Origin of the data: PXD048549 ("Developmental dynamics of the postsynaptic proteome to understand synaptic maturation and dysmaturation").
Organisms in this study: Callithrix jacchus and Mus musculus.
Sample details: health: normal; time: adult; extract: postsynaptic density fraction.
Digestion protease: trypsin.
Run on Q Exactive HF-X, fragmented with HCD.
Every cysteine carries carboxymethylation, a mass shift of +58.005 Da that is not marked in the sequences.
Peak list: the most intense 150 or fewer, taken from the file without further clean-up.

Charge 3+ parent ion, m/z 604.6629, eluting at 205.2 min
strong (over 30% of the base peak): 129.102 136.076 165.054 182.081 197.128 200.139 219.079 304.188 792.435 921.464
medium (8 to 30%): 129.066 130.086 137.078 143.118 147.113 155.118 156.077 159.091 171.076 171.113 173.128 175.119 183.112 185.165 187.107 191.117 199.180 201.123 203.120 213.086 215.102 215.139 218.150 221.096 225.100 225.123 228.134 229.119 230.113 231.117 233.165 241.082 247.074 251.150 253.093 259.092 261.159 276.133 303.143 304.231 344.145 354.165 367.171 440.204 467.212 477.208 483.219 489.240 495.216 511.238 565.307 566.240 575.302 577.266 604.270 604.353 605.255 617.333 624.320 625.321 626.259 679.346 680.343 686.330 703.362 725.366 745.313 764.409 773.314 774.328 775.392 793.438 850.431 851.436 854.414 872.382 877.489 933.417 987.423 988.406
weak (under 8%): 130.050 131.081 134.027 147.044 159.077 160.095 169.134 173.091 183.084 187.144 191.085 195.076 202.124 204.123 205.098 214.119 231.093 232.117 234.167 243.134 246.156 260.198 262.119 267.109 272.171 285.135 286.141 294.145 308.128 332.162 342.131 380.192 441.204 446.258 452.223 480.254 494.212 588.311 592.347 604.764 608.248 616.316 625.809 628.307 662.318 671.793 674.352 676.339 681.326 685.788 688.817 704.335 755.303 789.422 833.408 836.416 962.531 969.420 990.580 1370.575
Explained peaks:
147.11,y1
218.15,y2
446.26,y4
575.30,y5
703.36,y6
850.43,y7
921.46,y8
228.13,b2
452.22,b4
565.31,b5
679.35,b6
792.44,b7
962.53,b9
129.10,y1-H2O
130.09,y1-NH3
201.12,y2-NH3
686.33,y6-NH3
833.41,y7-NH3
662.32,b6-NH3
200.14,a2
793.44,b7 13C
851.44,y7 13C
Peptide: NISHLNLVAFQEEVAK [almost certain, 99%]
Modified residues: none
Theoretical neutral mass: 1810.9577 Da
Cleavages seen: 12 of 15
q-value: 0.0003
Precursor neutral mass: 1810.967 Da